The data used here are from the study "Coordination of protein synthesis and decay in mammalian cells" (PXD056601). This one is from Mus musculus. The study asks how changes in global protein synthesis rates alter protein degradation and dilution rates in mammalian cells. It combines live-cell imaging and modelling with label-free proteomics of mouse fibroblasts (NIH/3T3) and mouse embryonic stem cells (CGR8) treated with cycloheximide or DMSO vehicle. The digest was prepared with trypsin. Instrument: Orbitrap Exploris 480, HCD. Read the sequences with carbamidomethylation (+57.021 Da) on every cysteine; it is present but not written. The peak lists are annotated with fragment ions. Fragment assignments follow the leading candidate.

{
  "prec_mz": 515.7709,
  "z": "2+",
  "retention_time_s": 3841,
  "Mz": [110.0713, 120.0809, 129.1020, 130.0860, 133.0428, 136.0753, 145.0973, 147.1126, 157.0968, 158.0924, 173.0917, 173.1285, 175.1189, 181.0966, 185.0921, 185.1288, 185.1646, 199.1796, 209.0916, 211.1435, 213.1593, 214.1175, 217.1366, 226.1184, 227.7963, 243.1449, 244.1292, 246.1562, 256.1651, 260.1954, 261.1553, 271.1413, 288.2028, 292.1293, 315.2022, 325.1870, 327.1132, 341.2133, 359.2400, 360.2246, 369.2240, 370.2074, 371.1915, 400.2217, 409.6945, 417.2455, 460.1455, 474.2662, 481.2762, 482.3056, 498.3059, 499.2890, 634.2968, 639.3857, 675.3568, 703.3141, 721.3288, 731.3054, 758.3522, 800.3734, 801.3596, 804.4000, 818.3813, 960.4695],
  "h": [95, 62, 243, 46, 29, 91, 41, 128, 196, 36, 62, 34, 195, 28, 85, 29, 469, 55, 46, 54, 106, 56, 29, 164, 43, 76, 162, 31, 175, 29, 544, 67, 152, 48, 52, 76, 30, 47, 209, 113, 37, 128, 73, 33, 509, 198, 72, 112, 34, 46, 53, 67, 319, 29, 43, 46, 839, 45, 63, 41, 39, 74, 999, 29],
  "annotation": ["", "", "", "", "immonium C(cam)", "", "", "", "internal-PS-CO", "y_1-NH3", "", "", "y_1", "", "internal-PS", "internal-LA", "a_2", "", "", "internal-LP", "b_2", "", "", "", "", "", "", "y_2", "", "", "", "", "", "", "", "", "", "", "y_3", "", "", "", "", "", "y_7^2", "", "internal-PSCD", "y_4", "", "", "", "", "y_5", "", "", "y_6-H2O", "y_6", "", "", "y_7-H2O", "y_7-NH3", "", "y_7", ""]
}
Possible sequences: {"VLPSCDLAR": "99%"}
PTMs: only the fixed ones | Calculated monoisotopic mass: 1029.5277 Da | Precursor mass error: -0.5 ppm | Backbone bonds with an ion: 7 of 8 | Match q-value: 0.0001 | Protein match: Dehydrogenase/reductase SDR family member 1 (Dhrs1, Q99L04) | Position in protein: 252-260 | Order taken from the database: V1-L2